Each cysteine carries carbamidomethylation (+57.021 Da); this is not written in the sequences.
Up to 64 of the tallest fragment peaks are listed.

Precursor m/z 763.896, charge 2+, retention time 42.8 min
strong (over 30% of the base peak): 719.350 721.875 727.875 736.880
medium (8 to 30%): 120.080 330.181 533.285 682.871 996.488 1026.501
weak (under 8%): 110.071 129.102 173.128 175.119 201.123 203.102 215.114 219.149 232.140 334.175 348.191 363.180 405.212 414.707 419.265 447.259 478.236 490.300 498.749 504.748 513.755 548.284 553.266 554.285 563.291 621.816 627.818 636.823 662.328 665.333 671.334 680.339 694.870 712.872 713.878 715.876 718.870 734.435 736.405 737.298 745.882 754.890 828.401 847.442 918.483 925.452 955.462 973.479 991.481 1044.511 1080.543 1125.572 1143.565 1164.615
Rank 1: unknown
Precursor neutral mass: 1525.777 Da

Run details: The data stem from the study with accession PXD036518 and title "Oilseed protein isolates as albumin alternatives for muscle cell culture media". Experimental condition: organism: Brassica napus; material: rapeseed protein isolate; extract: alkaline extraction, acid precipitation, soluble at pH 7.2, ultrafiltration 3 kDa. Protease for the digest: trypsin. Setup: Orbitrap Exploris 480, HCD.